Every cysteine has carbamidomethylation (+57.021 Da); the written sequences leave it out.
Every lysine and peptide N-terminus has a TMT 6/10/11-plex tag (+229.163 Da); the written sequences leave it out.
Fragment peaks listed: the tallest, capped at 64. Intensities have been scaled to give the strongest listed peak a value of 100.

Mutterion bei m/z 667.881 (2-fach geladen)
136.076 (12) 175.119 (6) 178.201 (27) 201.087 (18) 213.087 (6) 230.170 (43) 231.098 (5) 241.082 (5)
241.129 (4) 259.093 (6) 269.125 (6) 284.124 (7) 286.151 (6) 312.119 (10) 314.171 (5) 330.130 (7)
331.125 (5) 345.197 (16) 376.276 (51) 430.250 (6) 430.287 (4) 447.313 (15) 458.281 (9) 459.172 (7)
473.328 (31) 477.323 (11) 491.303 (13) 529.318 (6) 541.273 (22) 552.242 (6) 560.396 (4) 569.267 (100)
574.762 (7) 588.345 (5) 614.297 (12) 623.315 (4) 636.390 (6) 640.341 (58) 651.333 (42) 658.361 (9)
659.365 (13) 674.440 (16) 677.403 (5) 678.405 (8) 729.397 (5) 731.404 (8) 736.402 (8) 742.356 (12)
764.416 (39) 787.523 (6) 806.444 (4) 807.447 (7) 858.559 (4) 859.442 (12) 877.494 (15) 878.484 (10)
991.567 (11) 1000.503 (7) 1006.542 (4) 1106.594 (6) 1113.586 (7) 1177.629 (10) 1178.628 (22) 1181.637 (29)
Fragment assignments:
y1	376.276
y2	477.323
y4	677.403
y5	806.444
b1	345.197
b2	458.281
b3	529.318
b4	658.361
b5	729.397
a2	430.287
precursor-17(2+)	659.365
int EAE-18	312.119
int LAE	314.171
int EAE	330.130
tag ion	230.170
Call: DLAEAETK
Reliability: 0.99
Mods: only the fixed ones | Chemical formula: C52[13C]8H101N11[15N]2O20 | Calculated mass: 1333.7495 Da | Explained intensity: 22% | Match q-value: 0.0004 | Protein match: Protein mono-ADP-ribosyltransferase PARP14 (Parp14, Q2EMV9) | Position in protein: 582-589 | Order taken from the database: none

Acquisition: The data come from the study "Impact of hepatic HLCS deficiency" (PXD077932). Material from Mus musculus was analysed. Digestion was done with trypsin. Precursors were fragmented using HCD; instrument: Orbitrap Fusion Lumos.